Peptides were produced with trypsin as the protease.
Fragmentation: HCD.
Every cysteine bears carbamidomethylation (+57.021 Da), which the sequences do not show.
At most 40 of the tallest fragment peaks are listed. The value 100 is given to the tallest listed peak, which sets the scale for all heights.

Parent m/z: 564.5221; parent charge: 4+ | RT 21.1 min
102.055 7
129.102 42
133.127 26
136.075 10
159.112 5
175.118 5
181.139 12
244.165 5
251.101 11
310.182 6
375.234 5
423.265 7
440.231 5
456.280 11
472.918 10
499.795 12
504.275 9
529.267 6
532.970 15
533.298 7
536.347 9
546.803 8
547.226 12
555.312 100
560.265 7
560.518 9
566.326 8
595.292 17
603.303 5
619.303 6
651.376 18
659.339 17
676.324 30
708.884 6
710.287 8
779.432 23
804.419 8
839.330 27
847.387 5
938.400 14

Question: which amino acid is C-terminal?
R, that is, arginine.

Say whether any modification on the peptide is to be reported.
Negative.

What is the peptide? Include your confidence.
CRTEYEVKDQAAKGDEVTR (0.99)

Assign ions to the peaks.
imm. E at 102.055 | imm. Y at 136.075 | y1 at 175.118 | y3 at 375.234 | y13 3+ at 472.918 | y4 at 504.275 | y10-NH3 2+ at 529.267 | b4 at 547.226 | precursor-NH3 4+ at 560.265 | precursor-NH3 4+ isotope at 560.518 | y11 2+ at 595.292 | y5 at 619.303 | y12 2+ at 659.339 | y6 at 676.324 | b5 at 710.287 | y7 at 804.419 | b6 at 839.330 | b7 at 938.400

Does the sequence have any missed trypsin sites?
n = 3; after R2, K8 and K13.

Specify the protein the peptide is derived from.
Polyadenylate-binding protein-interacting protein 1 (PAIP1, Q9H074), residues 246 to 264.

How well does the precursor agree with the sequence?
Against the calculated m/z of 564.5235, the error is -2.4 ppm.